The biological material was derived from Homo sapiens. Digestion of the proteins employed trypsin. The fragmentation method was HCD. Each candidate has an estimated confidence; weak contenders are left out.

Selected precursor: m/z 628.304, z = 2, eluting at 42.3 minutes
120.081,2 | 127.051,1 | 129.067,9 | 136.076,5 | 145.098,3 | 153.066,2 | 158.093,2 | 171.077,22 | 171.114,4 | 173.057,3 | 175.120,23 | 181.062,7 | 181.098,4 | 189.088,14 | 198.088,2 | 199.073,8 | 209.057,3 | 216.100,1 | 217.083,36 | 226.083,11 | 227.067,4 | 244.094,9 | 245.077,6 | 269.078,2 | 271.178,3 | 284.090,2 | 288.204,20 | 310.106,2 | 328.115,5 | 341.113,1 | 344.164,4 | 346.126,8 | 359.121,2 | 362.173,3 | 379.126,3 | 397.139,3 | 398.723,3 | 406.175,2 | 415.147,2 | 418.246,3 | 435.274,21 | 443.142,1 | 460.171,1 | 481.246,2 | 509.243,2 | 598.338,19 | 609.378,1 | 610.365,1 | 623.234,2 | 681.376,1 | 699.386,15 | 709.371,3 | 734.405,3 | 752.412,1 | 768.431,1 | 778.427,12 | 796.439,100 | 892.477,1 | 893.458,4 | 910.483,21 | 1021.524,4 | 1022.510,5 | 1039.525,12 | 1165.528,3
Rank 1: TDQ(deam)NPTYFLR [almost certain, 99%]
PTMs: deamidation on Q3; Molecular formula: C56H82N14O19; Theoretical neutral mass: 1254.5881 Da; Explained intensity: 76%; Bonds covered: 8 of 9; Measured neutral mass: 1254.593 Da; Order not fixed by the main ion series: T1-D2
Assignments: {"175.120": "y1+", "288.204": "y2+", "435.274": "y3+", "598.338": "y4+", "699.386": "y5+", "796.439": "y6+", "398.723": "y6++", "910.483": "y7+", "1039.525": "y8+", "217.083": "b2+", "346.126": "b3+", "460.171": "b4+", "158.093": "y1-NH3+", "271.178": "y2-NH3+", "418.246": "y3-NH3+", "681.376": "y5-H2O+", "778.427": "y6-H2O+", "892.477": "y7-H2O+", "893.458": "y7-NH3+", "1021.524": "y8-H2O+", "199.073": "b2-H2O+", "328.115": "b3-H2O+", "443.142": "b4-NH3+", "189.088": "a2+", "216.100": "int. Q(deam)N-CO", "244.094": "int. Q(deam)N", "245.077": "int. DQ(deam)", "344.164": "int. PTY-H2O", "359.121": "int. DQ(deam)N", "362.173": "int. PTY", "509.243": "int. PTYF", "120.081": "imm F", "136.076": "imm Y"}